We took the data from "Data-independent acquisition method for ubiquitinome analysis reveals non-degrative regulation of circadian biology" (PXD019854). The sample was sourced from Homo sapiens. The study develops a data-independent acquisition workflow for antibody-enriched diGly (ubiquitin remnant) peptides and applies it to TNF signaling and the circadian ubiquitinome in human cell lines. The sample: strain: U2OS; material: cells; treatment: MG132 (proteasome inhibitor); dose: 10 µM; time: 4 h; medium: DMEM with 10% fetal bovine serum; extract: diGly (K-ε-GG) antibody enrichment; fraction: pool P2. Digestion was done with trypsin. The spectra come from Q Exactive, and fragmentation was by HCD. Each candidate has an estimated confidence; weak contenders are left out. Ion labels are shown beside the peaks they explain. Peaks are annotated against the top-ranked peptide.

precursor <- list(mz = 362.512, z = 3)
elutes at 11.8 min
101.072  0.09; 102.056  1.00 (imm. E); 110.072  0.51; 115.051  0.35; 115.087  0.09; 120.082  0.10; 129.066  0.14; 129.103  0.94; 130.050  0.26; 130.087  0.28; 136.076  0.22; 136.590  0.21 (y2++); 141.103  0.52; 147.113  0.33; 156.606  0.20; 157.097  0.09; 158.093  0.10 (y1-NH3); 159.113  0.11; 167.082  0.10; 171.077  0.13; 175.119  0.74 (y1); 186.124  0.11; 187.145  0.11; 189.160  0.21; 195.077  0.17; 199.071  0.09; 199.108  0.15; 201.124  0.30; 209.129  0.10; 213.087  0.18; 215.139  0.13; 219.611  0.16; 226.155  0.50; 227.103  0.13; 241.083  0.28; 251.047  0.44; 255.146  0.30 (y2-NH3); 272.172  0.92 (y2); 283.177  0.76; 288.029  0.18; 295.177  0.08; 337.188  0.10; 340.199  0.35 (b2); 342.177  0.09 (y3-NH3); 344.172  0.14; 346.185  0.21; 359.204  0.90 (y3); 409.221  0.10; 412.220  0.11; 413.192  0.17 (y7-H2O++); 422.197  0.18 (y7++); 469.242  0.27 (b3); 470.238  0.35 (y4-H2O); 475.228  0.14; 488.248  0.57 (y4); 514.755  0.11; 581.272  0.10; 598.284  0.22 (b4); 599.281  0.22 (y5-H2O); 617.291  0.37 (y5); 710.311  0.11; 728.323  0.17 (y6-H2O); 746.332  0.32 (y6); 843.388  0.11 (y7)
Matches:
1. K[+114.0429]PEEESPR: 99%
Monoisotopic mass: 1084.5149 Da
Matched intensity: 44%
Bonds covered: 7 of 7
Neutral mass: 1084.514 Da
Stretches of unproven order: none